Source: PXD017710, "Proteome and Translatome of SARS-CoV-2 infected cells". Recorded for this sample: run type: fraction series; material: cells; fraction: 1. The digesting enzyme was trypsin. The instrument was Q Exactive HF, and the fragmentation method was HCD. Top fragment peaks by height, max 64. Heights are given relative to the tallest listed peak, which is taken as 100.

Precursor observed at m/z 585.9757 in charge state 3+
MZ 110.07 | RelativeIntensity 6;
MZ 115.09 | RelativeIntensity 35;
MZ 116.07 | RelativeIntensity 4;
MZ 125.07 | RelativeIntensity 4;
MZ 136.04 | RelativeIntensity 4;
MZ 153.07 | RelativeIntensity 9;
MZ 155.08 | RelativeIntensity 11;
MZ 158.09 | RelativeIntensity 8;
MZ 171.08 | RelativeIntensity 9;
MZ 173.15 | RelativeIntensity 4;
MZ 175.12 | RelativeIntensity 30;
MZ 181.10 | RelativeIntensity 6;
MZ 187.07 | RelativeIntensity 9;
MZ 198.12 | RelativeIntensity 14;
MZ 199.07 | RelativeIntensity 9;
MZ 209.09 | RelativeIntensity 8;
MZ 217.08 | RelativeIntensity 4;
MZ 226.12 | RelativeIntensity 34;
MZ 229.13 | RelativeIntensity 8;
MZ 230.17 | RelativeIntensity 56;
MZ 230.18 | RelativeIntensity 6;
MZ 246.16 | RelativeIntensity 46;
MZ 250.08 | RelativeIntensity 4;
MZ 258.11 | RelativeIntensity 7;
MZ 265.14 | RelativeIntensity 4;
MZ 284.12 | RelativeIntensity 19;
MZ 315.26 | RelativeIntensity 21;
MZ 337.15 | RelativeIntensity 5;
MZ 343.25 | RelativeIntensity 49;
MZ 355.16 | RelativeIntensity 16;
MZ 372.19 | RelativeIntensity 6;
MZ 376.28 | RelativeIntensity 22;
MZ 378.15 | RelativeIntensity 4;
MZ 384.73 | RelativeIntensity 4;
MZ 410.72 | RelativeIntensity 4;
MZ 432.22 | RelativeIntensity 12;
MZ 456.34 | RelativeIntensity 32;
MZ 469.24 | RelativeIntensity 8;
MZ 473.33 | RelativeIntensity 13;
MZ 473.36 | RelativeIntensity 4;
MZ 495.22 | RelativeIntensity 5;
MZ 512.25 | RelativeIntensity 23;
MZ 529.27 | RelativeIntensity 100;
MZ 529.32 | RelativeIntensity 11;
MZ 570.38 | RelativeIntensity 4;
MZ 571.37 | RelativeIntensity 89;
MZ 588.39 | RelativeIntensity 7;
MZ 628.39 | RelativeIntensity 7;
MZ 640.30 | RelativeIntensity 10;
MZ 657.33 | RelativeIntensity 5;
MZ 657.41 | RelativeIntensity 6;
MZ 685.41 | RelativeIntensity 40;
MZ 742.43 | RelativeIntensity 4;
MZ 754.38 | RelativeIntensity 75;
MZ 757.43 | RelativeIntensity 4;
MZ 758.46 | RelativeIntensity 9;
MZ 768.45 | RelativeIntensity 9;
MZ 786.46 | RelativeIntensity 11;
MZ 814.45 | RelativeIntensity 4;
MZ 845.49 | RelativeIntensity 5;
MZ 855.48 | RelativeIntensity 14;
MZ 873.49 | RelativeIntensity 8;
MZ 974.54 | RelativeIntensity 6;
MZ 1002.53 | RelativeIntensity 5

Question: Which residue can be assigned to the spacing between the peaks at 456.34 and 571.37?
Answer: Between the peaks lies a gap of 115.03, matching aspartate (D), for which the residue mass is 115.03.

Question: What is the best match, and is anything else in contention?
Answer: (tmt)-ILDNTSEPQPGEAR
Chance of being right: 0.99

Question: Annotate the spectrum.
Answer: 175.12 (y1), 246.16 (y2), 432.22 (y4), 529.27 (y5), 265.14 (y5²⁺), 657.33 (y6), 754.38 (y7), 343.25 (b1), 456.34 (b2), 571.37 (b3), 685.41 (b4), 786.46 (b5), 873.49 (b6), 1002.53 (b7), 158.09 (y1-NH3), 229.13 (y2-NH3), 512.25 (y5-NH3), 640.30 (y6-NH3), 768.45 (b5-H2O), 855.48 (b6-H2O), 315.26 (a1), 657.41 (a4), 758.46 (a5), 845.49 (a6), 974.54 (a7), 155.08 (internal-PG), 187.07 (internal-GE), 198.12 (internal-PQ-CO), 199.07 (internal-SE-H2O), 217.08 (internal-SE), 226.12 (internal-PQ), 258.11 (internal-GEA), 284.12 (internal-PGE), 337.15 (internal-EPQ-H2O), 355.16 (internal-EPQ), 230.17 (cleaved tag)

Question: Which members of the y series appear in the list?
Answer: y1, y2, y4, y5, y6 and y7.

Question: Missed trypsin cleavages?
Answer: There are none.